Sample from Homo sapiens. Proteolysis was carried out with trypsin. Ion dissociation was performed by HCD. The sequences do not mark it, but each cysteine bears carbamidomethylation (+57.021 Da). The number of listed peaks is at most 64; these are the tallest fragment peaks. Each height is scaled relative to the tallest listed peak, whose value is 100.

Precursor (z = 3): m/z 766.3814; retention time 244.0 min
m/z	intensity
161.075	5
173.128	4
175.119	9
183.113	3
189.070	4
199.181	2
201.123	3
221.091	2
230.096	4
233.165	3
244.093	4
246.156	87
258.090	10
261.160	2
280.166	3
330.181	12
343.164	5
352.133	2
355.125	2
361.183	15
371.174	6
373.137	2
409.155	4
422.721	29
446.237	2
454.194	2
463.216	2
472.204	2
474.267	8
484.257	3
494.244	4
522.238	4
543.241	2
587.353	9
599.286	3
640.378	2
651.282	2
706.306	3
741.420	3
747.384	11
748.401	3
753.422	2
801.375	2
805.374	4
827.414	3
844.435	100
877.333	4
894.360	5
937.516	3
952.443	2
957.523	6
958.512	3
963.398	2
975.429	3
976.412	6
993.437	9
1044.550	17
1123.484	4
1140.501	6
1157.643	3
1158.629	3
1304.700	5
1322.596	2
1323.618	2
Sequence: GMYGIENEVFLSLPCILN(+0.98)AR [0.99]
Molecular formula: C102H161N25O31S2
Explained intensity: 89%
Protein: L-lactate dehydrogenase B chain (LDHB, P07195)
Protein's organism: Homo sapiens
Order not shown by the fragments: G1-M2, N7-E8
Identified fragments: 175.119 y1 +R, 246.156 y2 +A, 361.183 y3 +N(+0.98), 474.267 y4 +L, 587.353 y5 +I, 747.384 y6 +C, 844.435 y7 +P, 422.721 y7(2+), 957.523 y8 +L, 1044.550 y9 +S, 1157.643 y10 +L, 1304.700 y11 +F, 189.070 b2 +GM, 352.133 b3 +Y, 409.155 b4 +G, 522.238 b5 +I, 651.282 b6 +E, 894.360 b8 +NE, 993.437 b9 +V, 1140.501 b10 +F, 827.414 y7-17, 877.333 b8-17, 975.429 b9-18, 976.412 b9-17, 1123.484 b10-17, 1322.596 b12-18, 161.075 a2, 494.244 a5, 173.128 internal LS-28, 183.113 internal LS-18, 201.123 internal LS, 221.091 internal YG, 230.096 internal PC-28, 233.165 internal FL-28, 244.093 internal EN, 258.090 internal PC, 261.160 internal FL, 343.164 internal NEV, 355.125 internal ENE-18, 371.174 internal LPC, 373.137 internal ENE, 463.216 internal YGIE, 472.204 internal ENEV, 484.257 internal LPCI, 599.286 internal PCILN(+0.98)